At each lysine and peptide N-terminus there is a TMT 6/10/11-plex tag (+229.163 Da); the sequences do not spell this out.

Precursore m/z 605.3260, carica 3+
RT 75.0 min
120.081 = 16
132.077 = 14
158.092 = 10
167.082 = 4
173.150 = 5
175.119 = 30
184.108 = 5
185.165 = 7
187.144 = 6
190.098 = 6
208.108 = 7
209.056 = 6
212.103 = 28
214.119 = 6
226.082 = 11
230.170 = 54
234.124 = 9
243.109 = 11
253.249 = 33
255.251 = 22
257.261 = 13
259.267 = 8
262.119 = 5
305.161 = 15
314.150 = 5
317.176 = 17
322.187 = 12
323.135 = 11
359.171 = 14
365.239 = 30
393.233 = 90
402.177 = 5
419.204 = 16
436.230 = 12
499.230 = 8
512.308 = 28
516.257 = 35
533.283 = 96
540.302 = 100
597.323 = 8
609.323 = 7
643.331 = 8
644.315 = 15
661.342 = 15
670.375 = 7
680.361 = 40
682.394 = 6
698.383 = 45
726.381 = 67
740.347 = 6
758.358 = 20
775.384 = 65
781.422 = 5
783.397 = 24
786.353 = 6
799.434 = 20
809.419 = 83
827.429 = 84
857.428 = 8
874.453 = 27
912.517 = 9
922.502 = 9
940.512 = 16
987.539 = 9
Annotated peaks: 175.119 is y1 +R, 322.187 is y2 +F, 436.230 is y3 +N, 533.283 is y4 +P, 661.342 is y5 +Q, 775.384 is y6 +N, 874.453 is y7 +V, 987.539 is y8 +L, 393.233 is b1 +Y, 540.302 is b2 +F, 726.381 is b3 +W, 827.429 is b4 +T, 940.512 is b5 +L, 158.092 is y1-17, 305.161 is y2-17, 419.204 is y3-17, 516.257 is y4-17, 644.315 is y5-17, 758.358 is y6-17, 857.428 is y7-17, 809.419 is b4-18, 922.502 is b5-18, 365.239 is a1, 512.308 is a2, 698.383 is a3, 799.434 is a4, 912.517 is a5, 184.108 is int. PN-28, 212.103 is int. PN, 214.119 is int. VN, 234.124 is int. NF-28, 243.109 is int. NQ, 262.119 is int. NF, 359.171 is int. PNF, 120.081 is imm(F), 230.170 is tag ion
Likeliest peptide: YFWTLVNQPNFR
ID confidence: confident
PTMs: only the fixed ones
Theoretical neutral mass: 1812.9514 Da
Precursor mass error: +2.6 ppm
Intensity explained: 78%
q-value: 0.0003
Neutral mass: 1812.956 Da
Stretches of unproven order: none

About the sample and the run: The biological material was derived from Lathyrus oleraceus subsp. oleraceus. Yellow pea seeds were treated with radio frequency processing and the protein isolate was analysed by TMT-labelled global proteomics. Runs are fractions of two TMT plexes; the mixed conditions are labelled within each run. Protein isolate from pea seeds, TMT labelling, fractionation into 8 fractions per plex, LC-MS/MS on Q Exactive. Conditions of this sample: material: seed protein isolate. Proteolysis was carried out with trypsin. The experiment used Q Exactive as its mass spectrometer.